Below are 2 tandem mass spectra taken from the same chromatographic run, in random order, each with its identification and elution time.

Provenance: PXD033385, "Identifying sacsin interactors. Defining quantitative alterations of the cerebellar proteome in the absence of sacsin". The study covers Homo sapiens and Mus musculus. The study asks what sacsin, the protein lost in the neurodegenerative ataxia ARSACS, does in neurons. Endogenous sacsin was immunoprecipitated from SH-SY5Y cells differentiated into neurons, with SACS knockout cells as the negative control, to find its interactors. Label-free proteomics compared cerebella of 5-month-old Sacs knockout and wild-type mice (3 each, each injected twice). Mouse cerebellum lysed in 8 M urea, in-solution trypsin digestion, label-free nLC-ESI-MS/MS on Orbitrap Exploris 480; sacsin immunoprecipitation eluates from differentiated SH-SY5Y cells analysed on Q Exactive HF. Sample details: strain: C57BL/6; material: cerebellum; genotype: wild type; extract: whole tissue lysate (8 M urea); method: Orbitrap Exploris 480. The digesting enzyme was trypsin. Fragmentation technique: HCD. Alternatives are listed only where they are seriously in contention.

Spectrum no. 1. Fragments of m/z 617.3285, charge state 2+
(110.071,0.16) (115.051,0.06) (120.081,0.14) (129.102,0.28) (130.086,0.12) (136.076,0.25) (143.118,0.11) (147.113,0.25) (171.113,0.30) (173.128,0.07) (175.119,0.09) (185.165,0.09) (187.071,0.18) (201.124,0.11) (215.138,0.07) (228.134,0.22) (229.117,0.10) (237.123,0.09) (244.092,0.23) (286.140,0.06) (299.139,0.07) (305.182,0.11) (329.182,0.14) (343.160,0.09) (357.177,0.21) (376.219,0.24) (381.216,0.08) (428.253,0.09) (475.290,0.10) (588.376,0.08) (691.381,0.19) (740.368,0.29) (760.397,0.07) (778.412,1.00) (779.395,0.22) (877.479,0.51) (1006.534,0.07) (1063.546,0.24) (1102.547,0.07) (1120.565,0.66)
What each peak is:
  147.113 y1 +K
  305.182 y3 +GT
  376.219 y4 +A
  475.290 y5 +V
  588.376 y6 +L
  691.381 y7 +C
  778.412 y8 +S
  877.479 y9 +V
  1063.546 y11 +GE
  1120.565 y12 +G
  171.113 b2 +LG
  228.134 b3 +G
  357.177 b4 +E
  129.102 y1-H2O
  130.086 y1-NH3
  760.397 y8-H2O
  1102.547 y12-H2O
  143.118 a2
  329.182 a4
  115.051 int GG
  187.071 int GE
  201.124 int EV-CO
  229.117 int EV
  244.092 int GGE
  286.140 int GEV
  343.160 int GGEV
Top hit: LGGEVSCLVAGTK [secure, 99%]
Elution time: 42.5 minutes

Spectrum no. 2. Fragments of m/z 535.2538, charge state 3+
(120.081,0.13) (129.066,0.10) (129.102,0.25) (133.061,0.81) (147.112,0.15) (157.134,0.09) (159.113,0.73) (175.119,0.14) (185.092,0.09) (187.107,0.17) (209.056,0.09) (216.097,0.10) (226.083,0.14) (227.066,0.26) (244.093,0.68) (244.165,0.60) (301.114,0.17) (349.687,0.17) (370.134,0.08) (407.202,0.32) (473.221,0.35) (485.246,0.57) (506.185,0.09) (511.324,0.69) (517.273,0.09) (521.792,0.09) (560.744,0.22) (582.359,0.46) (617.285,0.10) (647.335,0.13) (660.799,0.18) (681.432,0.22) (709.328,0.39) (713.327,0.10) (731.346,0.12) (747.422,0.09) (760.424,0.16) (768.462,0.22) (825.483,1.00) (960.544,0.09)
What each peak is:
  175.119 y1 +R
  349.687 y5++
  407.202 y6++ +D
  485.246 y8++ +GV
  560.744 y9++ +C[+47.9847]
  617.285 y10++ +L
  660.799 y11++ +S
  709.328 y12++ +P
  473.221 y12+++
  187.107 b2 +SV
  159.113 a2
Top hit: SVPSLC[+47.9847]GVDHTERR [probable, 90%]
Elution time: 28.1 minutes